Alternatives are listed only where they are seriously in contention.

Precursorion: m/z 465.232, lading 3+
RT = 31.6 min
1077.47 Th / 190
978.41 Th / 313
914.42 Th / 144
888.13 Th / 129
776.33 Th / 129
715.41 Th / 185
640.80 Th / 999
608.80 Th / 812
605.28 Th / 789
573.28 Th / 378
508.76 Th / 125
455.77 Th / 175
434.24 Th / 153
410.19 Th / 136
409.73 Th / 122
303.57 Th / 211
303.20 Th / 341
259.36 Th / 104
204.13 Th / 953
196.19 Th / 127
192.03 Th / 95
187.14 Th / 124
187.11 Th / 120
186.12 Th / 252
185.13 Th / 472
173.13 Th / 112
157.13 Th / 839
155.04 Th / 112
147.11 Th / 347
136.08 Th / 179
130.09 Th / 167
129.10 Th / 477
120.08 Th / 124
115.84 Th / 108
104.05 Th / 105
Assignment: LAEM[Oxidation]DRDLMVGK
Posterior probability: 95%
Other possibilities: -
Mods: oxidation on M4
Elemental formula: C57H100N16O20S2
Bonds covered: 7 of 11
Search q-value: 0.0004
Precursor neutral mass: 1392.674 Da
Order not shown by the fragments: E3-D5, R6-L8
Labelled peaks:
104.05 → M immonium
129.10 → y1-H2O+
130.09 → y1-NH3+
147.11 → y1+
157.13 → a2+
185.13 → b2+
186.12 → y2-H2O+
187.11 → y2-NH3+
204.13 → y2+
303.20 → y3+
409.73 → y7++
434.24 → y4+
573.28 → y10-CH4SO++
605.28 → y10++
608.80 → y11-CH4SO++
640.80 → y11++

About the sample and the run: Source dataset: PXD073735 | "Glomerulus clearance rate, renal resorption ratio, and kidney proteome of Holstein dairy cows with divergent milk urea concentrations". Species of origin: Bos taurus. Recorded for this sample: strain: German Holstein; material: kidney cortex and medulla; medium: total mixed ration, 15% crude protein. The proteins had been digested by trypsin. Measured on Q Exactive HF.